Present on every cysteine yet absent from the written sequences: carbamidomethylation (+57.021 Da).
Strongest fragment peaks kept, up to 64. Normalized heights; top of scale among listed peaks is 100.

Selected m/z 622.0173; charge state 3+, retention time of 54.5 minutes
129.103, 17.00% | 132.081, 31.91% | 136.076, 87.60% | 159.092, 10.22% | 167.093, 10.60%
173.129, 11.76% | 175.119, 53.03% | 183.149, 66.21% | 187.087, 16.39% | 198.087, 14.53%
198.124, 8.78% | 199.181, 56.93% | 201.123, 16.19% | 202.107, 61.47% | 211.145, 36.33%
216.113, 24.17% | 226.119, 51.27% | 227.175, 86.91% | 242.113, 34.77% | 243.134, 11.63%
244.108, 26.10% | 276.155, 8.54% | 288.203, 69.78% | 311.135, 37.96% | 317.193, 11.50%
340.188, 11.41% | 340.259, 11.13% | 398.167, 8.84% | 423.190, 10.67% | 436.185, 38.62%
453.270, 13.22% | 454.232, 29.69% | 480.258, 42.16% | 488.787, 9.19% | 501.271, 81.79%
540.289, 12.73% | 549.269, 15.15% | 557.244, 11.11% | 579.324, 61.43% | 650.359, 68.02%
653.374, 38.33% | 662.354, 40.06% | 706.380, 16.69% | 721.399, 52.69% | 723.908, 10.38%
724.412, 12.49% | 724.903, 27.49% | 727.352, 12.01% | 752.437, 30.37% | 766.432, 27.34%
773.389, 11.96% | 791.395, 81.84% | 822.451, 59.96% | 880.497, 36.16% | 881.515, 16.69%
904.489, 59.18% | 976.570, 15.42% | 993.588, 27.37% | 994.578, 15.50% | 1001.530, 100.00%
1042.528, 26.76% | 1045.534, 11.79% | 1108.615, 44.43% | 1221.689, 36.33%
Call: LLILGSGPAGYTAAVYAAR, probability 99%
Chemical formula: C86H138N22O24; Error: +2.5 ppm; Order not shown by the fragments: L4-A9, G10-Y11
Interpreted peaks:
- 175.119: y1
- 317.193: y3
- 480.258: y4
- 579.324: y5
- 650.359: y6
- 721.399: y7
- 822.451: y8
- 1042.528: y10
- 227.175: b2
- 340.259: b3
- 199.181: a2
- 226.119: int GPA
- 242.113: int SGP
- 136.076: imm(Y)

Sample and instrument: For digestion, trypsin was used. Fragmentation by HCD; spectra measured on Q Exactive HF.